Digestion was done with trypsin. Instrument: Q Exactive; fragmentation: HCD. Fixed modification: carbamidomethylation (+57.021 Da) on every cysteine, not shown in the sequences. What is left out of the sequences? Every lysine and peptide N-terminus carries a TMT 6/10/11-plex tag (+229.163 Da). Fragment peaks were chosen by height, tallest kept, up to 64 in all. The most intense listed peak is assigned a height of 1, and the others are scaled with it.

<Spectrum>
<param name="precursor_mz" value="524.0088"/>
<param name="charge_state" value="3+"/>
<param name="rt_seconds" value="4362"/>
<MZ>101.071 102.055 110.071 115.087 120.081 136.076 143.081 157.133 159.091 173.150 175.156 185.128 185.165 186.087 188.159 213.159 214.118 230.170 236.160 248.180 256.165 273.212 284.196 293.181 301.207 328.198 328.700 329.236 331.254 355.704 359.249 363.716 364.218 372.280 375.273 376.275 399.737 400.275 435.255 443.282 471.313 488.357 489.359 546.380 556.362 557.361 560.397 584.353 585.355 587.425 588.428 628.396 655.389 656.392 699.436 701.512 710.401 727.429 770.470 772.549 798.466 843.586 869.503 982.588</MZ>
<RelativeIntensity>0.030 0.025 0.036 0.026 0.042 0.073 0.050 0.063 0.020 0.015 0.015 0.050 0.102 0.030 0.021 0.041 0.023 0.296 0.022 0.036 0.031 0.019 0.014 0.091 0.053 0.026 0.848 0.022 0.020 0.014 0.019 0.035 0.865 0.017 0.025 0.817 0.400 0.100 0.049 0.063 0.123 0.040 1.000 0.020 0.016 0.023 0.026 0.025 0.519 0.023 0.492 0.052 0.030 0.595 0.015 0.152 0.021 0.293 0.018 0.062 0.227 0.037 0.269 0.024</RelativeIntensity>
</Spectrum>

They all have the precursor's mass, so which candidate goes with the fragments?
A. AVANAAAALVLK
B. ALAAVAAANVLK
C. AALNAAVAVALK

Answer: A

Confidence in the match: secure
Assignments: 115.087 internal AA-CO | 143.081 internal AA | 157.133 internal AL-CO | 185.128 internal AL | 185.165 internal LV-CO | 186.087 internal AN | 213.159 internal LV | 214.118 internal AAA | 230.170 whole tag | 256.165 internal AAL | 273.212 a_1 | 284.196 internal ALV | 301.207 b_1 | 359.249 y_1-NH3 | 372.280 a_2 | 376.275 y_1 | 400.275 b_2 | 471.313 b_3 | 489.359 y_2 | 557.361 a_4 | 585.355 b_4 | 588.428 y_3 | 628.396 a_5 | 656.392 b_5 | 699.436 a_6 | 701.512 y_4 | 710.401 b_6-NH3 | 727.429 b_6 | 770.470 a_7 | 772.549 y_5 | 798.466 b_7 | 843.586 y_6 | 869.503 b_8 | 982.588 b_9